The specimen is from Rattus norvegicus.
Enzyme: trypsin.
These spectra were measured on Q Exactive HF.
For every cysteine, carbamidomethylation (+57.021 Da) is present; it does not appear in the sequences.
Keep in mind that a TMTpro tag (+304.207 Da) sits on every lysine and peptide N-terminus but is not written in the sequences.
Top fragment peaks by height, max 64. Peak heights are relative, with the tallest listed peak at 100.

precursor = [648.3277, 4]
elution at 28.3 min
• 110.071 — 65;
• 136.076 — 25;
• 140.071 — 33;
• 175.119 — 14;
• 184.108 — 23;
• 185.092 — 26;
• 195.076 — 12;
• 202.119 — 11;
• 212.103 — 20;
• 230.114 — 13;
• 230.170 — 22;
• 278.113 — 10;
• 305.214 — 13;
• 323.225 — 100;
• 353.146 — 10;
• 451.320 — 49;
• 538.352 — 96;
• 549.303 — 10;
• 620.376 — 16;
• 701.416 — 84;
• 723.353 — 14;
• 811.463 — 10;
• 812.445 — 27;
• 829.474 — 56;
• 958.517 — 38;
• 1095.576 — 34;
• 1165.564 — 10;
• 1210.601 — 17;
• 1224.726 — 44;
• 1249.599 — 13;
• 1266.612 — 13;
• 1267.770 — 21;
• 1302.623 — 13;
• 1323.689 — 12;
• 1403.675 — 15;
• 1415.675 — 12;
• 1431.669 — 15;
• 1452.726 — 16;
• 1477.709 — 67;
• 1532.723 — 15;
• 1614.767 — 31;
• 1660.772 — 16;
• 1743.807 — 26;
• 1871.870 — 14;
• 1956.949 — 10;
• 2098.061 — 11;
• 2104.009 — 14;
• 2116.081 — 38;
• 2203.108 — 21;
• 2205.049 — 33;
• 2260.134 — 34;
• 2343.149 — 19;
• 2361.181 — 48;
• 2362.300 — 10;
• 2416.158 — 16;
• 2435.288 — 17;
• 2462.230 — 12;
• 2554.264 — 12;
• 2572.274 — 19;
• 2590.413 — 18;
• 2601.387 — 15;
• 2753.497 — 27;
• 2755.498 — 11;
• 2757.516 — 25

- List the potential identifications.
  QTTGSGSSQELDHEQYSK 99%

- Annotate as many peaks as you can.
  Imm-H = 110.071; Imm-Y = 136.076; cleaved tag = 305.214; y1 = 451.320; y2 = 538.352; y3 = 701.416; y4-H2O = 811.463; y4-NH3 = 812.445; y4 = 829.474; y5 = 958.517; y6 = 1095.576; y7 = 1210.601; b10-H2O = 1249.599; y8 = 1323.689; y9 = 1452.726; b12-H2O = 1477.709; b13-H2O = 1614.767; b14-H2O = 1743.807; b15-H2O = 1871.870

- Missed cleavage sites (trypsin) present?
  Missed cleavages: none.

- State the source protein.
  Regulating synaptic membrane exocytosis protein 1 (Rims1, Q9JIR4), residues 1227 to 1244.